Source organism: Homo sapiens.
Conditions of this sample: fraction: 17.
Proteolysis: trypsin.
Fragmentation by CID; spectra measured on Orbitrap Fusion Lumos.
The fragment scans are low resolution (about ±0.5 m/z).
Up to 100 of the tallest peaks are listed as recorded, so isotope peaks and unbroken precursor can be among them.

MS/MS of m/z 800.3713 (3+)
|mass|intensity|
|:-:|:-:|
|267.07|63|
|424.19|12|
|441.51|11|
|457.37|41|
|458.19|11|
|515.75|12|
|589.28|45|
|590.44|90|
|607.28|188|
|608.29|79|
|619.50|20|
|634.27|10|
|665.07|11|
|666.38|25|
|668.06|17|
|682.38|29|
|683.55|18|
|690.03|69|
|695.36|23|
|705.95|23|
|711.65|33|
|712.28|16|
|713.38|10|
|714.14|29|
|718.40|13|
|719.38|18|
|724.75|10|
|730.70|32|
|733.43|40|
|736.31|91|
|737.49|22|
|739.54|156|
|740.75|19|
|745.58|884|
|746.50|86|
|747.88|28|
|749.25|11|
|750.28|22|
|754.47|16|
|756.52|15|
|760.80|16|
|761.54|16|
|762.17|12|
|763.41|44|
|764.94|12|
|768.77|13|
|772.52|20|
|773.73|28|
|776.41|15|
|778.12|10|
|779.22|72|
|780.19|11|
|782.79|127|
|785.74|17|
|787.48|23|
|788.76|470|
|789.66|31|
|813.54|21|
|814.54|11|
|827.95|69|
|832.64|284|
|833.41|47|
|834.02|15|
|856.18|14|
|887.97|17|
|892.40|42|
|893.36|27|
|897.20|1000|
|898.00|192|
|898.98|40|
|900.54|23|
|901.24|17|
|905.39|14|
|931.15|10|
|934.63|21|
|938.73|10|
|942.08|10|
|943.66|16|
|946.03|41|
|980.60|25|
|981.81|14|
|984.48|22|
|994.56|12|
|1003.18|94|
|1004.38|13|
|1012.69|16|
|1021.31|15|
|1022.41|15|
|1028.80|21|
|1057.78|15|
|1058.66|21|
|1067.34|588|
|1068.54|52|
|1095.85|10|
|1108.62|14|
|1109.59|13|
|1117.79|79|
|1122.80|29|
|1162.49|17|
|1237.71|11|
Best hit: [+229.1629]-NIPQMSFDDTEREPDQTF (firm)
PTMs: a TMT 6/10/11-plex tag on the N-terminus | Calculated monoisotopic mass: 2398.0950 Da | Share of listed intensity explained: 59% | Organism: Homo sapiens | Termini: one end was not made by the enzyme | Order taken from the database: N1-I2, P3-Q4, F7-D8, D9-T10, P14-D15
Ion assignments: 267.07 (y_2), 457.37 (b_2), 458.19 (b_2 M+1), 589.28 (y_5-18), 607.28 (y_5), 608.29 (y_5 M+1), 619.50 (y_10(2+)), 682.38 (b_4), 690.03 (b_10(2+)), 736.31 (y_6), 737.49 (y_6 M+1), 745.58 (b_11-18(2+)), 750.28 (y_12(2+)), 813.54 (b_5), 814.54 (b_5 M+1), 832.64 (b_12(2+)), 892.40 (y_7), 893.36 (y_7 M+1), 897.20 (b_13(2+)), 900.54 (b_6), 1003.18 (b_15(2+)), 1067.34 (b_16(2+)), 1117.79 (b_17(2+))